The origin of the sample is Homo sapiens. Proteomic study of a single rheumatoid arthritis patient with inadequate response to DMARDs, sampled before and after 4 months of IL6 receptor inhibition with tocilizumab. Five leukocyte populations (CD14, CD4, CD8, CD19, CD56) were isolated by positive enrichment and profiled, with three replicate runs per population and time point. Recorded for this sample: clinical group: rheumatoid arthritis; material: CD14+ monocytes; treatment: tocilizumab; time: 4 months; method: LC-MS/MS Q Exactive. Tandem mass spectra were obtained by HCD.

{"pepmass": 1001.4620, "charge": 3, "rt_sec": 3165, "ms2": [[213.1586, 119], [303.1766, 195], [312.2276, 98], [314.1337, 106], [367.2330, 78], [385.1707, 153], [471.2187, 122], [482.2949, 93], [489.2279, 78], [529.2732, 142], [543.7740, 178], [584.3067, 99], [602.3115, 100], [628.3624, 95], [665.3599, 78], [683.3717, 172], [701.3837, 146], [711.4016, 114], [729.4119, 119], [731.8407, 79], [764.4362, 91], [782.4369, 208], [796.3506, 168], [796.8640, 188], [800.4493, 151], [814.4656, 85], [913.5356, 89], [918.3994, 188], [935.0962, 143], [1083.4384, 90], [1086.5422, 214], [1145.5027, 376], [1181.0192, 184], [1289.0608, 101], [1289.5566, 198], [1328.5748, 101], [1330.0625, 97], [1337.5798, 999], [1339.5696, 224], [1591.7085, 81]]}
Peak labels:
y2 +QR	303.1766
y4 +PE	529.2732
y8	1086.5422
y8++	543.7740
y12++	731.8407
y13 +E	1591.7085
y15++ +ED	918.3994
y19++	1145.5027
y20++ +A	1181.0192
y22++ +SE	1289.0608
y23++ +P	1337.5798
y23-H2O++	1328.5748
int(PSE)	314.1337
int(PSEA)	385.1707
y22++ isotope	1289.5566
Shortlist:
1) SLKPSEAPELDEDEGFGDWSQRPEQR: 90%
Modifications: none
Chemical formula: C128H192N36O48
Cleavages seen: 10 of 25
Protein: Lymphocyte-specific protein 1 (LSP1, P33241)
Residues: 66-91
Taxon: Homo sapiens
Neutral mass: 3001.364 Da